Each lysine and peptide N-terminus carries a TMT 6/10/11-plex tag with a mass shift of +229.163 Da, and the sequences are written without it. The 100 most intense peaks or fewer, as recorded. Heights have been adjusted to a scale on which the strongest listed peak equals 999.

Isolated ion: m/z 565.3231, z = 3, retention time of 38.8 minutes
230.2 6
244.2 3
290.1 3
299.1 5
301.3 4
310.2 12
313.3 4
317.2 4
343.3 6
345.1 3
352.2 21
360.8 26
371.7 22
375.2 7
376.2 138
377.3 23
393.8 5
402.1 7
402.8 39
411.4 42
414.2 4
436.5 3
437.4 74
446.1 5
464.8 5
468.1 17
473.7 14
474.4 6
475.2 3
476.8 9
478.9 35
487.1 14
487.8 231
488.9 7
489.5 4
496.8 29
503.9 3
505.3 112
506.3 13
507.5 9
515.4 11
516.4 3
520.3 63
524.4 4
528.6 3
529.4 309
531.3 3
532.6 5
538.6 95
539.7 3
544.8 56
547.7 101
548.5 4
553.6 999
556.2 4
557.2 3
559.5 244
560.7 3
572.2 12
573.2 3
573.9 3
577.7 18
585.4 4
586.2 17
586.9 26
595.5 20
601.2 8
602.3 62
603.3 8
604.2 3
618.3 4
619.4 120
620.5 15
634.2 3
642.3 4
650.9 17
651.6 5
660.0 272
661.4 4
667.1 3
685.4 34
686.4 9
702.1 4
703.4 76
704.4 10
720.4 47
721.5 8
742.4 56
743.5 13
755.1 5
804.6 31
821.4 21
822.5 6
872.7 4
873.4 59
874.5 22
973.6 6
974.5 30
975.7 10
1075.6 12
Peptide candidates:
* ALGTLGMTTNEK, confident
Elemental formula: C67[13C]8H130N16[15N]2O23S; Calculated mass: 1692.9486 Da; Precursor error: -0.7 ppm; Share of listed intensity explained: 57%; Cleavages seen: 7 of 11; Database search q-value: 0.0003; Species: Homo sapiens; Residues whose order the peaks leave open: A1-L5
Annotated peaks: [(360.8, "y4 2+"), (371.7, "b6 2+"), (376.2, "y1"), (377.3, "y1 iso1"), (411.4, "y5 2+"), (437.4, "b7 2+"), (478.9, "b8-H2O 2+"), (487.8, "b8 2+"), (505.3, "y2"), (506.3, "y2 iso1"), (529.4, "b9-H2O 2+"), (538.6, "b9 2+"), (559.5, "precursor-H2O 3+"), (595.5, "b10 2+"), (602.3, "y3-NH3"), (603.3, "y3-NH3 iso1"), (619.4, "y3"), (620.5, "y3 iso1"), (660.0, "b11 2+"), (685.4, "b5"), (686.4, "b5 iso1"), (703.4, "y4-NH3"), (704.4, "y4-NH3 iso1"), (720.4, "y4"), (721.5, "y4 iso1"), (742.4, "b6"), (743.5, "b6 iso1"), (821.4, "y5"), (822.5, "y5 iso1"), (873.4, "b7"), (874.5, "b7 iso1"), (974.5, "b8")]

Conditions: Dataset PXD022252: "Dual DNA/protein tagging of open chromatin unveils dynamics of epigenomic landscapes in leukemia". The biological source of the sample is Homo sapiens. The sample: material: nuclear lysate; extract: streptavidin enrichment of biotin-tagged chromatin proteins. Digestion: trypsin. Mass spectrometer LTQ Orbitrap, fragmentation CID. Fragments were measured at unit resolution, so match them within 0.5 m/z.